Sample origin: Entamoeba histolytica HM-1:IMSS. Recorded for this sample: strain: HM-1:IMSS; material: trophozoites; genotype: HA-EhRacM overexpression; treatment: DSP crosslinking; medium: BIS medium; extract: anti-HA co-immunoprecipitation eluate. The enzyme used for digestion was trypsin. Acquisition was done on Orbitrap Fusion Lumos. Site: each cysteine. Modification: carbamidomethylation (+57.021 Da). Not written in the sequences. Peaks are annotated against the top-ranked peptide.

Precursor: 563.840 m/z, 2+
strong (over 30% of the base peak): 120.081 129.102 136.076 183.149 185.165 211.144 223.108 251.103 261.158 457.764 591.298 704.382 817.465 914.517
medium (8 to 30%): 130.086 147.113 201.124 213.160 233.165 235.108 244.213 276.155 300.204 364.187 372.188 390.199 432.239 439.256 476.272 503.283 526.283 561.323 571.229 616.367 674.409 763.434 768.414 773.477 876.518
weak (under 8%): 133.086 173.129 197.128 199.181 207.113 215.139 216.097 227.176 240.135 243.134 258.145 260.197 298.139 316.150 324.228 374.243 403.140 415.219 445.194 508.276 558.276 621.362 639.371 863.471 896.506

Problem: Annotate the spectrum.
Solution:
147.113: y1 +K
276.155: y2 +E
476.272: y4 +SL
591.298: y5 +D
704.382: y6 +I
817.465: y7 +L
914.517: y8 +P
457.764: y8 2+
213.160: b2 +VL
129.102: y1-H2O
130.086: y1-NH3
258.145: y2-H2O
896.506: y8-H2O
185.165: a2
173.129: int SL-CO
183.149: int LP-CO
199.181: int LI-CO
201.124: int SL
211.144: int LP
215.139: int LE-CO
227.176: int LI
243.134: int LE
298.139: int IDS-H2O
316.150: int IDS
324.228: int LPL
439.256: int PLID
445.194: int DSLE
526.283: int PLIDS
639.371: int PLIDSL

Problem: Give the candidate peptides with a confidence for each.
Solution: VLPLIDSLEK
Estimated confidence: secure, 99%

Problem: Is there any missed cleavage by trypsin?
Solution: Zero.